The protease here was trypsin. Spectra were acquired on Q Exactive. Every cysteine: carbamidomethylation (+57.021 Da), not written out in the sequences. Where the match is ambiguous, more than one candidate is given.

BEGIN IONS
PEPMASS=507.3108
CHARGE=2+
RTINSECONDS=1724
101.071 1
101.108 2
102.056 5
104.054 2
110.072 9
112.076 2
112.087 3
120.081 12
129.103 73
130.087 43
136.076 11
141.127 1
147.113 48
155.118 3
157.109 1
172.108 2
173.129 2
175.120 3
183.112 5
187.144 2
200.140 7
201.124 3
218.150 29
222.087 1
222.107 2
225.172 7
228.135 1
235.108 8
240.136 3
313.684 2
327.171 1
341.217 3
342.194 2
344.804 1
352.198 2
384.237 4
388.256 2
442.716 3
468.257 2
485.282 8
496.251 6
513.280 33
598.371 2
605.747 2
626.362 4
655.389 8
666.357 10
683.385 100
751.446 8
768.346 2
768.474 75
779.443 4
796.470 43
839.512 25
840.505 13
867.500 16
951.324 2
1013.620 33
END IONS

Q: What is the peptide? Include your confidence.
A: RINELGLAK - high

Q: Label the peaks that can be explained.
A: imm(K) (101.11), imm(E) (102.06), imm(R-NH3) (112.09), y1-H2O (129.10), y1-NH3 (130.09), y1 (147.11), y2-H2O (200.14), y2-NH3 (201.12), y2 (218.15), int IN (228.14), b5^2 (313.68), b6^2 (342.19), b3 (384.24), y4 (388.26), a4 (485.28), b4-NH3 (496.25), b4 (513.28), a5 (598.37), b5 (626.36), a6 (655.39), b6-NH3 (666.36), b6 (683.39), a7 (768.47), b7-NH3 (779.44), b7 (796.47), a8 (839.51), b8 (867.50)

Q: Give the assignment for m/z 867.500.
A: The ion b8 accounts for m/z 867.500: the first 8 residues (RINELGLA), charge 1+.

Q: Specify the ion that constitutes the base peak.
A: Ion b6 is the peak at m/z 683.385: the first 6 residues (RINELG), charge 1+.

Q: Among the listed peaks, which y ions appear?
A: y1, y2 and y4.